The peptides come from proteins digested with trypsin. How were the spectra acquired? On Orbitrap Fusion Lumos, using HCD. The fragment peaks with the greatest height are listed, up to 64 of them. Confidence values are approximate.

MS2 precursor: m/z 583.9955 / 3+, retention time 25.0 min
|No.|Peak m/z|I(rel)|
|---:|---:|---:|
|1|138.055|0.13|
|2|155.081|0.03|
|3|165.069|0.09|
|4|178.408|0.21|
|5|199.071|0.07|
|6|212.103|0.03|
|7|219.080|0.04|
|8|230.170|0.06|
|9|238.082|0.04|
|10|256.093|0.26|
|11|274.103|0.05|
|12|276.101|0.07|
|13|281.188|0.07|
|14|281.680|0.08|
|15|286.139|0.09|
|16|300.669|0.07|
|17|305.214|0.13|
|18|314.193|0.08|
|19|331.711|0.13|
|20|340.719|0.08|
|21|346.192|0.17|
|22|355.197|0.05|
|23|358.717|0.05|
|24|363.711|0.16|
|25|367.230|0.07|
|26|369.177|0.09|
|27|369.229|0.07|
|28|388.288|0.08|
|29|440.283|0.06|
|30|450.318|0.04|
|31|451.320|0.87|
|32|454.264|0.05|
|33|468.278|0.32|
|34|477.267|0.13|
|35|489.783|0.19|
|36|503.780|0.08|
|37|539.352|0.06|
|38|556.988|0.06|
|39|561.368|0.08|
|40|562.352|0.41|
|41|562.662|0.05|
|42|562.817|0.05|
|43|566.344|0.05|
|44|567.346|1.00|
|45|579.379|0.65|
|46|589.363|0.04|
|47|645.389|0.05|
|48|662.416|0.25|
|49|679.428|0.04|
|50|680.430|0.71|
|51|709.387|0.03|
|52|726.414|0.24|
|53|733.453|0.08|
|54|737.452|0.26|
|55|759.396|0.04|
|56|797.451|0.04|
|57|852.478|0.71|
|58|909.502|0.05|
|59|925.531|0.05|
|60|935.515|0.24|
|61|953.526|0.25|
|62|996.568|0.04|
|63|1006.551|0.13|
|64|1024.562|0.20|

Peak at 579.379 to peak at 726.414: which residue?
A gap of 147.035 fits methionine (M) with oxidation, residue mass 147.035.

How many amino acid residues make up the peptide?
Peptide length = 10 residues.

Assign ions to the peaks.
int AM[Oxidation] at 219.080, int GDT-H2O at 256.093, int GDT at 274.103, int M[Oxidation]Q at 276.101, y2-NH3++ at 281.680, int LGD at 286.139, tag ion at 305.214, y3-CH4SO++ at 331.711, y3-NH3++ at 355.197, y3++ at 363.711, a1 at 440.283, y1 at 451.320, b1 at 468.278, a2 at 539.352, y2-H2O at 561.368, y2-NH3 at 562.352, prec-CH4SO+++ at 562.662, b2 at 567.346, y2 at 579.379, b3-H2O at 662.416, b3 at 680.430, y3-NH3 at 709.387, y3 at 726.414, y4-CH4SO at 733.453, b4 at 737.452, y4 at 797.451, b5 at 852.478, a6 at 925.531, b6-H2O at 935.515, b6 at 953.526, a7 at 996.568, b7-H2O at 1006.551, b7 at 1024.562

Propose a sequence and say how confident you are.
[TMTpro]-YVLGDTAM[Oxidation]QK[TMTpro] - 99%

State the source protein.
Ubiquitin-like modifier-activating enzyme 6 (UBA6, A0AVT1), residues 49 to 58.

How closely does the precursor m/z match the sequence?
Taking 583.9949 as the calculated m/z, the error equals +1.1 ppm.